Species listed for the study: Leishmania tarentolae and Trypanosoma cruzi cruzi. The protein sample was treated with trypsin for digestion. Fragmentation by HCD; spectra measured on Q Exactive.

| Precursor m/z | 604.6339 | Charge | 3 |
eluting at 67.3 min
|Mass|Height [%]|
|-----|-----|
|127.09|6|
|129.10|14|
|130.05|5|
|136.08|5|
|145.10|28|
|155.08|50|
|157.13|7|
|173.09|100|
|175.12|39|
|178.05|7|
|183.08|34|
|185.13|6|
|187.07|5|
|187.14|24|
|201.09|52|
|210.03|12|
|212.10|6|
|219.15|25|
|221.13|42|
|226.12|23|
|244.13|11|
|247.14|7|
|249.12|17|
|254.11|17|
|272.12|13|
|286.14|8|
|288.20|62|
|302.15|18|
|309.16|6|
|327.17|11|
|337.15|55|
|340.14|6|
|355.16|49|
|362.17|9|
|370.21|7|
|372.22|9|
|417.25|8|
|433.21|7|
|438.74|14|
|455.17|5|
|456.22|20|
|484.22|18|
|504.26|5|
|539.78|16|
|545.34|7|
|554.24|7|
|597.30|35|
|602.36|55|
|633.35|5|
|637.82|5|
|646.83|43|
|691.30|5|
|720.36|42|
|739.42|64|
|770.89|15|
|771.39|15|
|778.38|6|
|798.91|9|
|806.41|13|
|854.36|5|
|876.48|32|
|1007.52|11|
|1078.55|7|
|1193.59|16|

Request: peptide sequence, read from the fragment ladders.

From precursor m/z 604.6339 and charge 3+, the neutral mass comes to 1810.880 Da.

y series from the C-terminal end, starting value H2O + H+ (19.018):
y1 175.12: +156.10 = R
y2 288.20: +113.08 = L/I
y3 417.25: +129.05 = E
y4 545.34: +128.09 = K
y5 602.36: +57.02 = G
y6 739.42: +137.06 = H
y7 876.48: +137.06 = H
y8 1007.52: +131.04 = M
y9 1078.55: +71.03 = A
y10 1193.59: +115.04 = D
What remains between the final y ion and the whole peptide (MH+)? 618.30 = a stretch of undetermined residues

b series, read from the N-terminus, starting from a proton (1.007):
b2 201.09: +200.08 = tentatively A + E, order unknown
b3 272.12: +71.03 = A

Between the cleavages of b 272.12 and y 1193.59, by the precursor mass: 347.18 = a stretch of undetermined residues

Result: {200.08}A{347.18}DAMHHGKELR, incomplete where a mass is shown. Read L as L or I.

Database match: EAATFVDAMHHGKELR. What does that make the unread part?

200.08: EA, 200.080 by calculation
347.18: TFV, 347.185 by calculation
Peptide mass: 1810.878 Da (calculated).

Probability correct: 99%
Ions assigned: 173.09 [a2], 175.12 [y1], 183.08 [b2-H2O], 187.07 [internal DA], 201.09 [b2], 219.15 [internal FV-CO], 221.13 [internal TF-CO], 244.13 [a3], 247.14 [internal FV], 249.12 [internal TF], 254.11 [b3-H2O], 272.12 [b3], 286.14 [internal VDA], 288.20 [y2], 340.14 [internal AMH], 355.16 [b4-H2O], 362.17 [internal FVD], 370.21 [y6 2+], 417.25 [y3], 433.21 [internal FVDA], 438.74 [y7 2+], 455.17 [internal DAMH], 504.26 [y8 2+], 539.78 [y9 2+], 545.34 [y4], 597.30 [y10 2+], 602.36 [y5], 637.82 [y11-H2O 2+], 646.83 [y11 2+], 720.36 [y12 2+], 739.42 [y6], 770.89 [y13 2+], 771.39 [y13 2+ isotope], 806.41 [y14 2+], 876.48 [y7], 1007.52 [y8], 1078.55 [y9], 1193.59 [y10]